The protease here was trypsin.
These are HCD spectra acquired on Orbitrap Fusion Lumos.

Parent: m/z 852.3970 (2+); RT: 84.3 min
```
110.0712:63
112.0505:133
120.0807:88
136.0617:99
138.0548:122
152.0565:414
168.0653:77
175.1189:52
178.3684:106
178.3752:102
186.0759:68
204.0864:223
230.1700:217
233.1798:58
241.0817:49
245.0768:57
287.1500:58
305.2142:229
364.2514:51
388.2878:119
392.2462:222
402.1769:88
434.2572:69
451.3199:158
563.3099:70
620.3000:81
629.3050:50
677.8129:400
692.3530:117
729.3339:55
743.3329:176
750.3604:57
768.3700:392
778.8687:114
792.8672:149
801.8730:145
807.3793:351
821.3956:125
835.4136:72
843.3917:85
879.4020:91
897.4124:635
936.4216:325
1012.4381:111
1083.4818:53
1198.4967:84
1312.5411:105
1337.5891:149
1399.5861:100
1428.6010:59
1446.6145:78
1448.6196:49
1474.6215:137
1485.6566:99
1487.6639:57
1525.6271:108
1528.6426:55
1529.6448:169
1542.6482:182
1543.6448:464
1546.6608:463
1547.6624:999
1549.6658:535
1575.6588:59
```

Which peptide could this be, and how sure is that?
[+304.2071]-SGNEDEFRDMVT (prob. 99%)

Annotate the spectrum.
768.3700 y6+
897.4124 y7+
1012.4381 y8+
1312.5411 y11+
392.2462 b1+
563.3099 b3+
692.3530 b4+
807.3793 b5+
936.4216 b6+
1083.4818 b7+
620.3000 b8++
677.8129 b9++
1485.6566 b10+
743.3329 b10++
792.8672 b11++
750.3604 y6-H2O+
879.4020 y7-H2O+
1337.5891 b9-NH3+
364.2514 a1+
843.3917 precursor-H2O++
120.0807 imm(F)
305.2142 cleaved tag

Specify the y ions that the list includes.
y6, y7, y8 and y11.

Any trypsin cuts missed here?
Missed cleavage count: 1; located after R8.

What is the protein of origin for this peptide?
Pancreatic alpha-amylase 2a5 (Amy2a5, P00688), residues 88 to 99 (other genes whose proteins hold it: 3).